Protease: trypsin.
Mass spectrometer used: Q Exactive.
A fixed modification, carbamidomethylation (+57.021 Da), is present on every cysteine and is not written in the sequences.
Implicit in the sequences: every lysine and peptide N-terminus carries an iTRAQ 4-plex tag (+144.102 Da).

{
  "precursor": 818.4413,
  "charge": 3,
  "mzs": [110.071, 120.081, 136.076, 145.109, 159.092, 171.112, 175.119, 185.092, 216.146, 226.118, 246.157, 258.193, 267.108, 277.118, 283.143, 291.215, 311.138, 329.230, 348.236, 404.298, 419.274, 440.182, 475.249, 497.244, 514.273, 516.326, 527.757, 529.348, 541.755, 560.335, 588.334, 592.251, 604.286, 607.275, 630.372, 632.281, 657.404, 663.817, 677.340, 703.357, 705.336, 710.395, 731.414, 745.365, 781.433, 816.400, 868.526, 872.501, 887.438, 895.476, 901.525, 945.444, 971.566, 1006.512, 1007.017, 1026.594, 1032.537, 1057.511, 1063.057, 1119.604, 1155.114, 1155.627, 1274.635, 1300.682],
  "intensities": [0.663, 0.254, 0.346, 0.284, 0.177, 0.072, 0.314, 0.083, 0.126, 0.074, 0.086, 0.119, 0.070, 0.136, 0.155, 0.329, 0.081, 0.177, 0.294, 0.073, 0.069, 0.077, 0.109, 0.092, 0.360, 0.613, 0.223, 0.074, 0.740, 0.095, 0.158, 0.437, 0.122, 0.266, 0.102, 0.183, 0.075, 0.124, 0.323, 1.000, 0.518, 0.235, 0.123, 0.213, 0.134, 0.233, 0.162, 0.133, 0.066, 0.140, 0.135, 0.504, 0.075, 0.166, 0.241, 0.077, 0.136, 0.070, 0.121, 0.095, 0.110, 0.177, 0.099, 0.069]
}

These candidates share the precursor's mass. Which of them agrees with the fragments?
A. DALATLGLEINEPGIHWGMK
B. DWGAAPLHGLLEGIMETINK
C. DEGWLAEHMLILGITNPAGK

DEGWLAEHMLILGITNPAGK, candidate C.

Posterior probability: 0.99
Peak identities:
* 110.071 = Imm-H
* 145.109 = intact tag
* 159.092 = Imm-W
* 226.118 = int PAG
* 291.215 = y1
* 348.236 = y2
* 419.274 = y3
* 516.326 = y4
* 541.755 = b8^2
* 604.286 = a4
* 607.275 = b9^2
* 630.372 = y5
* 632.281 = b4
* 663.817 = b10^2
* 731.414 = y6
* 745.365 = b5
* 816.400 = b6
* 901.525 = y8
* 945.444 = b7